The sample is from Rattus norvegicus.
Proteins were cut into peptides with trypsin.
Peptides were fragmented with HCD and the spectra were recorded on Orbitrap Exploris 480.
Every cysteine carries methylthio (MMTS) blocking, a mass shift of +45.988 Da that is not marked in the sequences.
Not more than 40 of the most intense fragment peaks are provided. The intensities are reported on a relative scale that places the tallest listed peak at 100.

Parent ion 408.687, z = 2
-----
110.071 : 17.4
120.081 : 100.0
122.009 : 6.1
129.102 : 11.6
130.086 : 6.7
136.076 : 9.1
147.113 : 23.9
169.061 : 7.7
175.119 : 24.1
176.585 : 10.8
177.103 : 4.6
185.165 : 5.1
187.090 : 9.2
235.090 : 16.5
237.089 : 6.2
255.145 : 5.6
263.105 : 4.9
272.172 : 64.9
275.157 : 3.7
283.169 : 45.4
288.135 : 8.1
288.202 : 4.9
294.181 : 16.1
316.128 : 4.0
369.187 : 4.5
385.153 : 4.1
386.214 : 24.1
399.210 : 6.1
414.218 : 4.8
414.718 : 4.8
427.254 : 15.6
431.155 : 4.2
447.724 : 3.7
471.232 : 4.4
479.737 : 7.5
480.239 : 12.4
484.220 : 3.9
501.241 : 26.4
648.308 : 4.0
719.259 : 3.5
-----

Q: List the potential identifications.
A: [-17.0265]-QGFDNPR (prob. 0.99)

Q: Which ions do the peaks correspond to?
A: 120.08 imm(F), 169.06 b2, 175.12 y1, 255.15 y2-NH3, 263.11 int. FD, 272.17 y2, 288.14 a3, 316.13 b3, 369.19 y3-NH3, 386.21 y3, 431.16 b4, 501.24 y4, 648.31 y5